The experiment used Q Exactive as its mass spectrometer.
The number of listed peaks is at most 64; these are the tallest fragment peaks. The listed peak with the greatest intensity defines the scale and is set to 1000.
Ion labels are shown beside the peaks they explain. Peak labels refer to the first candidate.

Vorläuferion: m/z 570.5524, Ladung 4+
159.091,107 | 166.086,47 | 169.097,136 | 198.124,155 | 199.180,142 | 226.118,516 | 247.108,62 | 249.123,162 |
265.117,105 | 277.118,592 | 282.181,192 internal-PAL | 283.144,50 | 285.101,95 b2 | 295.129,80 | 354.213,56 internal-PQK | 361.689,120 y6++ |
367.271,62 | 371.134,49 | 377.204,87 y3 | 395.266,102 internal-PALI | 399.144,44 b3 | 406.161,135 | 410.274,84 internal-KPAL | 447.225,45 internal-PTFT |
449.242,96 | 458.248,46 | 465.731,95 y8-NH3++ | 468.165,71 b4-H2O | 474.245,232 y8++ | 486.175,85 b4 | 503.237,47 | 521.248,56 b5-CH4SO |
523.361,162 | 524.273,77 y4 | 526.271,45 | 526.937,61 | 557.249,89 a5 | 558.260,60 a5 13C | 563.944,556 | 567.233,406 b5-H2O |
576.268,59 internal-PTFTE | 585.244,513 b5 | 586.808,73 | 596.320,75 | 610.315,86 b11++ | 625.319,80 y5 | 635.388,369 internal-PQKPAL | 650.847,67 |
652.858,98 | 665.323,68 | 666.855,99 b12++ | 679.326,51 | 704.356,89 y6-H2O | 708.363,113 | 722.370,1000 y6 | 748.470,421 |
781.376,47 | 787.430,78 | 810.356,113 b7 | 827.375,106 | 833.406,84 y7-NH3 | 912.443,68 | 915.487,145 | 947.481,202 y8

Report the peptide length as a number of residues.
Its length is 20 residues.

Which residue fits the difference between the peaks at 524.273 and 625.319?
The observed gap, 101.046, agrees with the residue mass of threonine (T), 101.048.

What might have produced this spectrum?
- HM(+15.99)NSVPQKPALIPQPTFTEK: secure

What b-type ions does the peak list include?
b2, b3, b4, b5, b7, b11 and b12.

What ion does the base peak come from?
Ion: y6. m/z: 722.370. Corresponds to the last 6 residues (PTFTEK), charge 1+.